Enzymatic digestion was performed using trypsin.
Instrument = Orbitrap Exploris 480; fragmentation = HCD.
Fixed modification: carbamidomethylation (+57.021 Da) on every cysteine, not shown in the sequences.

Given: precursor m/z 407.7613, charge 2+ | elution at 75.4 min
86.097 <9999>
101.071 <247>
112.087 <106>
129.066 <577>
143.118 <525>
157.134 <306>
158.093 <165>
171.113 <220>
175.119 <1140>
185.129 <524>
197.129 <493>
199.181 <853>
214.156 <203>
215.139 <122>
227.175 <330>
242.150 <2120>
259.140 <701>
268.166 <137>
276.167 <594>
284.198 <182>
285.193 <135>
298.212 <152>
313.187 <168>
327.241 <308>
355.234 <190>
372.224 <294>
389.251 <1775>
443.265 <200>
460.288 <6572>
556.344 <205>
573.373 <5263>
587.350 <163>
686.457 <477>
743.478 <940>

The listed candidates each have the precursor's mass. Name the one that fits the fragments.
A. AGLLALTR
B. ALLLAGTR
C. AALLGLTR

The answer is AGLLALTR, option A.

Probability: 99%
Ion assignments:
- 86.10: imm. L/I
- 101.07: a(2)
- 112.09: imm. R-NH3
- 129.07: b(2)
- 143.12: int(GL-CO)
- 157.13: int(LA-CO)
- 158.09: y(1)-NH3
- 171.11: int(GL)
- 175.12: y(1)
- 185.13: int(LA)
- 197.13: int(LT-H2O)
- 199.18: int(LL-CO)
- 214.16: a(3)
- 215.14: int(LT)
- 227.18: int(LL)
- 242.15: b(3)
- 259.14: y(2)-NH3
- 276.17: y(2)
- 284.20: int(GLL)
- 298.21: int(LLA)
- 327.24: a(4)
- 355.23: b(4)
- 372.22: y(3)-NH3
- 389.25: y(3)
- 443.27: y(4)-NH3
- 460.29: y(4)
- 556.34: y(5)-NH3
- 573.37: y(5)
- 686.46: y(6)
- 743.48: y(7)